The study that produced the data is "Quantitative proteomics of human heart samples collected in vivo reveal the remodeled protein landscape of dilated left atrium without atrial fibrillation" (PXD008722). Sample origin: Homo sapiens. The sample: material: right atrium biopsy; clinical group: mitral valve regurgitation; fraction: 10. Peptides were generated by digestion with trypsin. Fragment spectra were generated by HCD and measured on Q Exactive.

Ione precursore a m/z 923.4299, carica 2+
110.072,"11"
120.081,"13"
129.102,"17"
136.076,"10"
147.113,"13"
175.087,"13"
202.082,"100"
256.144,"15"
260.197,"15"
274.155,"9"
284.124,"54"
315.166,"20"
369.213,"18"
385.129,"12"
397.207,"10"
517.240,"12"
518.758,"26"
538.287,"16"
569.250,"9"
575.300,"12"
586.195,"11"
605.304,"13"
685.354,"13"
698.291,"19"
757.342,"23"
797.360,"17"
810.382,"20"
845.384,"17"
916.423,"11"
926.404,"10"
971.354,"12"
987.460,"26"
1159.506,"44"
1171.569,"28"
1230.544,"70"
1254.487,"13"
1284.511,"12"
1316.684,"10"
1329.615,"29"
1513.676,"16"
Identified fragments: Imm-F at 120.081 | y1-H2O at 129.102 | Imm-Y at 136.076 | y1 at 147.113 | b2 at 202.082 | y2 at 260.197 | b3 at 315.166 | b4 at 517.240 | y4 at 538.287 | internal-C(cam)FYD at 586.195 | y5 at 685.354 | y13-H2O²⁺ at 757.342 | y6 at 845.384 | y7 at 916.423 | y8 at 987.460 | y10 at 1159.506 | y11 at 1230.544 | y12 at 1329.615 | y13-H2O at 1513.676
Shortlist:
1. SNIW(ox)VAGDAAC(cam)FYDIK [90%]
Modified residues: oxidation on W4 and carbamidomethylation on C11; Elemental formula: C83H120N20O26S; Calculated mass: 1844.8403 Da; Precursor error: +2.7 ppm; Explained intensity: 58%; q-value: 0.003; Source protein: Apoptosis-inducing factor 1, mitochondrial (AIFM1, O95831); Location: 431-446; Measured neutral mass: 1844.845 Da; Residues the ladder does not order: S1-N2, G7-D8, Y13-D14